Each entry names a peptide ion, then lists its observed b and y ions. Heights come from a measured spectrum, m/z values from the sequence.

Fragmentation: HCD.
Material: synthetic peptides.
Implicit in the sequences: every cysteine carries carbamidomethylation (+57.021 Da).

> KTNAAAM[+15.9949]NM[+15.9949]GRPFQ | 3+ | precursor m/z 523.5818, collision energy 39
147.076 594 y1
230.150 59 b2
243.637 59 b5++
279.156 60 b6++
294.145 158 y2
344.193 92 b3
352.673 63 b7++
376.181 28 y6++
391.198 303 y3
409.695 16 b8++
415.230 260 b4
433.203 19 y7++
486.267 352 b5
506.721 18 y8++
547.299 94 y4
557.304 735 b6
589.774 49 b11++
604.320 999 y5
638.300 29 b12++
704.340 118 b7
751.356 130 y6
818.383 108 b8
865.398 131 y7

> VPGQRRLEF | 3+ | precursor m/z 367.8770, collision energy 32
166.086 42 y1
197.128 3 b2
295.129 2 y2
360.711 2 y5++
404.251 1 b7++
408.213 2 y3
424.741 17 y6++
453.251 284 y7++
468.772 1 b8++
501.778 999 y8++
538.310 2 b5
564.314 12 y4
720.415 2 y5
905.495 2 y7

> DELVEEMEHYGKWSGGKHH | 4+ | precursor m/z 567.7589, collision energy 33
156.077 999 y1
245.077 508 b2
268.140 7 y5++
293.136 44 y2
311.656 10 y6++
358.161 122 b3
404.696 29 y7++
431.879 12 y11+++
457.229 13 b4
468.744 14 y8++
478.252 9 y4
497.254 30 y9++
518.574 22 y13+++
535.274 71 y5
561.588 52 y14+++
578.786 29 y10++
604.602 87 y15+++
622.306 92 y6
637.625 90 y16+++
647.315 66 y11++
675.320 32 y17+++
711.837 38 y12++
777.357 51 y13++
808.385 31 y7
841.878 83 y14++
906.400 114 y15++
955.934 17 y16++
993.501 14 y9
1156.565 13 y10

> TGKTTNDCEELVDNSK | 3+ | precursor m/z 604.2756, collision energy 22
147.113 35 y1
159.076 36 b2
234.145 43 y2
281.645 39 y5++
287.171 66 b3
338.187 88 y6++
348.188 101 y3
359.672 138 b7++
388.219 28 b4
402.709 71 y7++
439.687 157 b8++
463.215 634 y4
467.230 53 y8++
489.267 47 b5
504.209 413 b9++
547.245 124 y9++
562.283 999 y5
568.730 741 b10++
603.310 88 b6
625.272 380 b11++
674.806 115 b12++
675.367 672 y6
712.304 37 y12++
718.337 185 b7
732.320 83 b13++
762.828 26 y13++
804.410 544 y7
826.875 70 y14++
855.386 40 y15++
878.367 96 b8
933.452 272 y8
1007.410 99 b9
1093.483 39 y9
1136.452 158 b10
1249.536 42 b11

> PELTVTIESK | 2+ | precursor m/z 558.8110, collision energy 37
147.113 420 y1
227.103 999 b2
234.145 443 y2
340.187 201 b3
363.187 157 y3
441.234 84 b4
476.271 140 y4
577.319 225 y5
676.388 127 y6
777.435 245 y7
890.519 248 y8
1019.562 157 y9

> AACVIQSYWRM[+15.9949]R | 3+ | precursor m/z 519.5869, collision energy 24
143.081 149 b2
175.119 5 y1
303.112 157 b3
332.671 4 y4++
402.181 39 b4
414.203 6 y5++
457.719 37 y6++
515.265 12 b5
521.748 142 y7++
578.290 628 y8++
627.824 663 y9++
707.840 999 y10++
743.358 100 y11++

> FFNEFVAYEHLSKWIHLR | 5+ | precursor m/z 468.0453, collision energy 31
175.119 181 y1
213.135 85 y3++
242.147 62 y5+++
288.203 124 y2
295.144 148 b2
362.716 94 y5++
397.237 192 y9+++
409.187 190 b3
425.262 444 y3
440.251 266 y10+++
470.280 120 y7++
494.605 499 y11+++
518.284 999 y12+++
526.822 236 y8++
538.230 457 b4
538.346 354 y4
551.307 167 y13+++
595.351 465 y9++
659.873 334 y10++
685.298 140 b5
724.425 230 y5
741.404 354 y11++
776.923 224 y12++
852.520 86 y6
939.552 214 y7
1052.636 77 y8

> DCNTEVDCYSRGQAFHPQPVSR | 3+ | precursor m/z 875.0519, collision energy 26
175.119 117 y1
276.065 395 b2
458.272 144 y4
491.155 183 b4
620.198 200 b5
683.383 999 y6
733.884 156 y13++
820.442 210 y7
895.431 643 y15++
952.945 799 y16++
970.886 587 b16++
1002.479 935 y17++
1067.000 571 y18++
1117.524 420 y19++
1174.545 532 y20++

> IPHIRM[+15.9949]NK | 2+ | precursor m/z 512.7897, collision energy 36
147.113 200 y1
211.144 131 b2
261.156 43 y2
348.203 133 b3
407.721 561 y6++
456.248 999 y7++
564.292 149 y4
677.376 276 y5
764.424 305 b6
814.435 268 y6
911.488 68 y7